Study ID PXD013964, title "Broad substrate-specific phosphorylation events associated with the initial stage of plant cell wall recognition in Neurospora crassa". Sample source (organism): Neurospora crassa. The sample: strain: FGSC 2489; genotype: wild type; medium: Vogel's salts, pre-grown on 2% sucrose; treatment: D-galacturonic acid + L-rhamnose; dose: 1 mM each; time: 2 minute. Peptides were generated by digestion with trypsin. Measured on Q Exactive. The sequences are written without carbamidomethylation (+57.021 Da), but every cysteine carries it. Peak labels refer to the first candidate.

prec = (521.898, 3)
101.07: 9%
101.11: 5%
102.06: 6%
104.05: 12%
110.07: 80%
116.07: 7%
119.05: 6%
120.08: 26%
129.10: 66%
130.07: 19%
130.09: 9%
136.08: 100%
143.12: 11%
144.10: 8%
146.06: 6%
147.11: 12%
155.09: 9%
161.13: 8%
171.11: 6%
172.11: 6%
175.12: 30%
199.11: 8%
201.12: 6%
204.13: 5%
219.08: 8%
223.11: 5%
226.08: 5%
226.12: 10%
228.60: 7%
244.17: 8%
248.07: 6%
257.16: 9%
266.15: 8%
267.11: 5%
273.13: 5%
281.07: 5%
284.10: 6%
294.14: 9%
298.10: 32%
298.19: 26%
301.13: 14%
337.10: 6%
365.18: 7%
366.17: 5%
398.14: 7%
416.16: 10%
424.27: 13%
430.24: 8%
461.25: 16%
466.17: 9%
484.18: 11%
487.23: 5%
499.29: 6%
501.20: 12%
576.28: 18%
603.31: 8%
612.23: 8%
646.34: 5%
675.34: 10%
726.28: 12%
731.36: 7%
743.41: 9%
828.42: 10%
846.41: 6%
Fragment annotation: -
Top hit: no peptide assigned
Measured neutral mass: 1562.672 Da